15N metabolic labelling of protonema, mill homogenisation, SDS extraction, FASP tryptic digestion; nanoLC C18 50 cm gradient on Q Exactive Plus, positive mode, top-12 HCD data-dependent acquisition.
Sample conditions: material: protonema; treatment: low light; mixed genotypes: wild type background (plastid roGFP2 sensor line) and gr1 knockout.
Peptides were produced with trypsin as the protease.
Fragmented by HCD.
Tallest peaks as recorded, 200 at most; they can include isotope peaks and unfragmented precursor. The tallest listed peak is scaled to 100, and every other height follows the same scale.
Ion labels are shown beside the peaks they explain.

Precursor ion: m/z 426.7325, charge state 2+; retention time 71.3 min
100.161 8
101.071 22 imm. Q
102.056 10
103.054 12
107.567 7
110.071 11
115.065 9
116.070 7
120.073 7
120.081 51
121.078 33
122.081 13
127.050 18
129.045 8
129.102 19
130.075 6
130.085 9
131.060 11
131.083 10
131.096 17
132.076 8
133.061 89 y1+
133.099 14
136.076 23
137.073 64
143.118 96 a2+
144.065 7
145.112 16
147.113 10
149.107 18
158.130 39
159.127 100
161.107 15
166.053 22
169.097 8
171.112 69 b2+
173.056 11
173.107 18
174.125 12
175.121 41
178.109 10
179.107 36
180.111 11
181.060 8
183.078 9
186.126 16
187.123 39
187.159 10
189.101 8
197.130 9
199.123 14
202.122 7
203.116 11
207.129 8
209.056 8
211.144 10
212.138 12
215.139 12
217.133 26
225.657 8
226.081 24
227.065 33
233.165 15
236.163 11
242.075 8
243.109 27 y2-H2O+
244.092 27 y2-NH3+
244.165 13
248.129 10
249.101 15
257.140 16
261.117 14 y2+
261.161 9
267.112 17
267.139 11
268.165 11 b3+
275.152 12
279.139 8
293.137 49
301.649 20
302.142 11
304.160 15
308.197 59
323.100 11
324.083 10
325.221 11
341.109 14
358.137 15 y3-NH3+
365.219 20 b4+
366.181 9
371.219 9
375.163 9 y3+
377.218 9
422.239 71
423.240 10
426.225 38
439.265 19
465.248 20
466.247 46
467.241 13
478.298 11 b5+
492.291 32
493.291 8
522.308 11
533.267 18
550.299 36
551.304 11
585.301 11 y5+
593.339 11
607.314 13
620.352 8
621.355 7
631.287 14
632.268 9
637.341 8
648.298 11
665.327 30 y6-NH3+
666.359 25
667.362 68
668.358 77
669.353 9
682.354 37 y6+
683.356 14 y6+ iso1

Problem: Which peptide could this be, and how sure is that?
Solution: VAPPLNQN
Assignment confidence: firm

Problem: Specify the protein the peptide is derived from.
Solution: Phosphate transporter (LOC112275027, A0A2K1IPB6), residues 289 to 296.